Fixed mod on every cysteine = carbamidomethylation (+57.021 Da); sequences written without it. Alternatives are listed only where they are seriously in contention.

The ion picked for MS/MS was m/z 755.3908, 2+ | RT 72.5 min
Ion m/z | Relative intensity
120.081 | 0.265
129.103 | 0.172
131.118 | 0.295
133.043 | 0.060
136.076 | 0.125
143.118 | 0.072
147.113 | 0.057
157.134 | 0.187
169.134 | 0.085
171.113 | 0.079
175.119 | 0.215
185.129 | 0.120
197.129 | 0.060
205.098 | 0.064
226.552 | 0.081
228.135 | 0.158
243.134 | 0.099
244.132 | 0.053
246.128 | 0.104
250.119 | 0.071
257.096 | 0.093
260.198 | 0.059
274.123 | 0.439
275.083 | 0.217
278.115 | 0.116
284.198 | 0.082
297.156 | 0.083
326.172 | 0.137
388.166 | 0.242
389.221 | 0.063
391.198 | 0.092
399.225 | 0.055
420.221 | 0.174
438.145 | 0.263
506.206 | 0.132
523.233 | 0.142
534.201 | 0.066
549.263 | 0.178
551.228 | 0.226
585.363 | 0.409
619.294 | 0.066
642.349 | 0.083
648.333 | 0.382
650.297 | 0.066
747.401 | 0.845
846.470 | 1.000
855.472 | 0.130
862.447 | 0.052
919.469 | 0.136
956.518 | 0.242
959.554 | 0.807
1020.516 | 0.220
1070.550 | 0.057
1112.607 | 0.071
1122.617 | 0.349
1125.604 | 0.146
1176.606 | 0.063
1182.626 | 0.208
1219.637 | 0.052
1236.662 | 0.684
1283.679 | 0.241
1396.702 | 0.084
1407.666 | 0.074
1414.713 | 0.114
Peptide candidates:
1) ICNYLVVVESSAR | 99%
Modifications: only the fixed ones
Error: +0.9 ppm
Matched intensity: 59%
Backbone bonds with an ion: 10 of 12
Protein: Response regulator consisting of a CheY-like receiver domain and a Fis-type HTH domain protein (Ferpe_0854, H9UBS6)
Position in protein: 185-197
Organism: Fervidobacterium pennivorans
Neutral mass: 1508.767 Da
Order not shown by the fragments: S10-A12
Assigned peaks: imm. C(cam) at 133.04, imm. Y at 136.08, y1 at 175.12, a2 at 246.13, int. NY-CO at 250.12, b2 at 274.12, int. CN at 275.08, int. NY at 278.12, b3 at 388.17, int. NYL at 391.20, y4 at 420.22, int. CNY at 438.15, a4 at 523.23, b4-NH3 at 534.20, y5 at 549.26, b4 at 551.23, y6 at 648.33, y7 at 747.40, y8 at 846.47, b7 at 862.45, y9 at 959.55, y10 at 1122.62, y11-NH3 at 1219.64, y11 at 1236.66, y12 at 1396.70
Apparently also in the isolation window: GLLEVSGPVMTGPSSSHTLGALR (3+), giving b2 at 171.11, b3 at 284.20, y11 at 1125.60, y12 at 1182.63, y13 at 1283.68, y14 at 1414.71

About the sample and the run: Material from Fervidobacterium pennivorans DSM 9078 was analysed. Sample details: strain: DSM 9078; genome: CP003260. Protease for the digest: trypsin. Acquisition was done on Orbitrap Exploris 480.